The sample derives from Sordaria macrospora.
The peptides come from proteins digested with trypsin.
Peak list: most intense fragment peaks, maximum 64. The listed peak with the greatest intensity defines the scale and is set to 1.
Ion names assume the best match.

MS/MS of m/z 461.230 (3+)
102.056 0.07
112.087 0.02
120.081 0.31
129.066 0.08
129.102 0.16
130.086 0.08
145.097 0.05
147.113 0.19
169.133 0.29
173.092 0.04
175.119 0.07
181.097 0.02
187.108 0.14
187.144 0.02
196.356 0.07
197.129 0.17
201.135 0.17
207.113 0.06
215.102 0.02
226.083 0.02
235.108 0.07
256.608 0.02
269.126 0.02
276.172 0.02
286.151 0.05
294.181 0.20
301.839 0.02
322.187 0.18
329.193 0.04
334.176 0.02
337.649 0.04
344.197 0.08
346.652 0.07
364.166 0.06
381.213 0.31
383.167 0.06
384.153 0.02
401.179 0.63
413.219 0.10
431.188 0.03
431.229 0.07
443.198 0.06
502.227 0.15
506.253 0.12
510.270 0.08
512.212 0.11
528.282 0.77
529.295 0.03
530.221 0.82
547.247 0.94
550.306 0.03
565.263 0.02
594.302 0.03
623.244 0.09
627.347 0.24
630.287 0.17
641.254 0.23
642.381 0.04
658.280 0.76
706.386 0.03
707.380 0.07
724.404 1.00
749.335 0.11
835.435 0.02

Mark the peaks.
immonium E at 102.056 | immonium R-NH3 at 112.087 | immonium F at 120.081 | y1-H2O at 129.102 | y1-NH3 at 130.086 | y1 at 147.113 | internal-PV-CO at 169.133 | internal-PV at 197.129 | internal-FS-CO at 207.113 | internal-FS at 235.108 | b4-H2O(2+) at 256.608 | b2-NH3 at 269.126 | y2-H2O at 276.172 | b2 at 286.151 | y2 at 294.181 | internal-VFS at 334.176 | internal-PVF at 344.197 | y3 at 381.213 | b3-H2O at 383.167 | b3-NH3 at 384.153 | b3 at 401.179 | internal-PVFS at 431.229 | a4 at 502.227 | y4-H2O at 510.270 | b4-H2O at 512.212 | y4 at 528.282 | b4 at 530.221 | y5 at 627.347 | a5 at 630.287 | b5-NH3 at 641.254 | b5 at 658.280 | y6-H2O at 706.386 | y6-NH3 at 707.380 | y6 at 724.404 | y7-NH3 at 835.435

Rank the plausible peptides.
{"REDEQPVFSFK": "very strong"}

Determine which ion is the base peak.
The ion at m/z 724.404 is y6, corresponding to the last 6 residues (PVFSFK), charge 1+.

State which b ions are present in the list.
b2, b3, b4 and b5.